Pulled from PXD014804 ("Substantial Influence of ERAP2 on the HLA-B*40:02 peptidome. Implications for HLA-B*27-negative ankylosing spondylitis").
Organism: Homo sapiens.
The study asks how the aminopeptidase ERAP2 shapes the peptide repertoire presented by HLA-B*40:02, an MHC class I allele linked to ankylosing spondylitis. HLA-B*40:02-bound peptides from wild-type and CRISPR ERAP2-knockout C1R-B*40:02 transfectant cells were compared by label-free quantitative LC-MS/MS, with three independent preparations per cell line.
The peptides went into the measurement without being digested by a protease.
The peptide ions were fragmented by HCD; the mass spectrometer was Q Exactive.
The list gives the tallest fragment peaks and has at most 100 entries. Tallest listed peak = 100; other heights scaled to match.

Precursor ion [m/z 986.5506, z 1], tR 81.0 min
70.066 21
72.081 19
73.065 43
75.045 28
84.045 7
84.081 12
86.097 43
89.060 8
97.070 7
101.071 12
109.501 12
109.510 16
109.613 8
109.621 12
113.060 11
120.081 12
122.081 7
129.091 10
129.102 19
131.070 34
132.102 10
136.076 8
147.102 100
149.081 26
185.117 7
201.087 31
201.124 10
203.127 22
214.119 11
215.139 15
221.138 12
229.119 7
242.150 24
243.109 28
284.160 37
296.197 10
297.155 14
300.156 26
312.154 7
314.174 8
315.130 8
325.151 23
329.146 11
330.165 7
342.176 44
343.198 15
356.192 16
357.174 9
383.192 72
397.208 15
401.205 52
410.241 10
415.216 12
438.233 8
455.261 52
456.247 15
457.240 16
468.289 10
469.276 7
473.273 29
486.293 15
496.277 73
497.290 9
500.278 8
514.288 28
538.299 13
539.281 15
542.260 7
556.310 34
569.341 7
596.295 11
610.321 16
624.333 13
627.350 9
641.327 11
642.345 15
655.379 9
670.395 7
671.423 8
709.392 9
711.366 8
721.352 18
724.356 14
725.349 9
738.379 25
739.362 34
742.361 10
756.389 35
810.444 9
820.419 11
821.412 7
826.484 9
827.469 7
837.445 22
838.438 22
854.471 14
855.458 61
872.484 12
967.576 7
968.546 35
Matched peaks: 132.102 y1; 473.273 y4; 201.087 b2; 300.156 b3; 401.205 b4; 514.288 b5; 642.345 b6; 756.389 b7; 855.458 b8; 455.261 y4-18; 456.247 y4-17; 383.192 b4-18; 496.277 b5-18; 624.333 b6-18; 738.379 b7-18; 739.362 b7-17; 837.445 b8-18; 838.438 b8-17; 486.293 a5; 968.546 precursor-18; 312.154 internal EVT-18; 330.165 internal EVT; 342.176 internal QNV; 343.198 internal TIQ; 356.192 internal IQN; 457.240 internal TIQN; 72.081 Imm-V; 84.045 Imm-E-18; 86.097 Imm-L/I; 101.071 Imm-Q
Candidates:
* AEVTIQNVI	99%
Modifications: none
Monoisotopic mass: 985.5444 Da
Error: -1.1 ppm
Cleavages seen: 7 of 8
Taxon: Homo sapiens
Order taken from the database: A1-E2